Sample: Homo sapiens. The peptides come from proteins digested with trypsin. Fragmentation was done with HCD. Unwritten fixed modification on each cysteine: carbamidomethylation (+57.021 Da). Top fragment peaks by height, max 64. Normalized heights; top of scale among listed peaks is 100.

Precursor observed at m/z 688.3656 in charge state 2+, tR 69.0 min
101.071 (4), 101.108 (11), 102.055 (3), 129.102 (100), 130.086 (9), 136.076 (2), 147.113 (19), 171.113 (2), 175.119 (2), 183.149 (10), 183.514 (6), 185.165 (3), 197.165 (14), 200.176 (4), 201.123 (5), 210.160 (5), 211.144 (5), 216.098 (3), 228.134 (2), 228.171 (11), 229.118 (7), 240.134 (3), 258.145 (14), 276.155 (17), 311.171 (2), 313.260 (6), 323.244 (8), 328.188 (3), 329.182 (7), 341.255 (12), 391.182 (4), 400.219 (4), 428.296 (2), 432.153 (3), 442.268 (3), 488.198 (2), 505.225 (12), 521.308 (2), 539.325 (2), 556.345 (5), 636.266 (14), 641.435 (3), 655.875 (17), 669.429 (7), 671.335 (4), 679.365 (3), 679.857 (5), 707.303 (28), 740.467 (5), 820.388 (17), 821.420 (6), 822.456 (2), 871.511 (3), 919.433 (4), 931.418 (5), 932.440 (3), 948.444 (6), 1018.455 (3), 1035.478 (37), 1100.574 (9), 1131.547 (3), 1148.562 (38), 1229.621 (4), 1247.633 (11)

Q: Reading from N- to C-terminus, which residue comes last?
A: Lysine (K)

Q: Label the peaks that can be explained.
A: {"101.071": "Q immonium", "101.108": "a1+", "102.055": "E immonium", "129.102": "y1-H2O+", "130.086": "y1-NH3+", "147.113": "y1+", "200.176": "a2+", "201.123": "internal-IS", "210.160": "b2-H2O+", "211.144": "b2-NH3+", "216.098": "internal-SQ", "228.171": "b2+", "258.145": "y2-H2O+", "276.155": "y2+", "311.171": "internal-ISQ-H2O", "313.260": "a3+", "323.244": "b3-H2O+", "329.182": "internal-ISQ", "341.255": "b3+", "391.182": "y3+", "400.219": "internal-SQIA", "432.153": "internal-AMND", "442.268": "internal-ISQI", "488.198": "y4-NH3+", "505.225": "y4+", "556.345": "b5+", "636.266": "y5+", "641.435": "a6+", "669.429": "b6+", "679.365": "prec-H2O++", "679.857": "prec-NH3++", "707.303": "y6+", "740.467": "b7+", "820.388": "y7+", "871.511": "b8+", "931.418": "y8-NH3+", "948.444": "y8+", "1018.455": "y9-NH3+", "1035.478": "y9+", "1100.574": "b10+", "1148.562": "y10+", "1229.621": "b11+", "1247.633": "y11+"}

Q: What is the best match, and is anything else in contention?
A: KVISQIAMNDEK 99%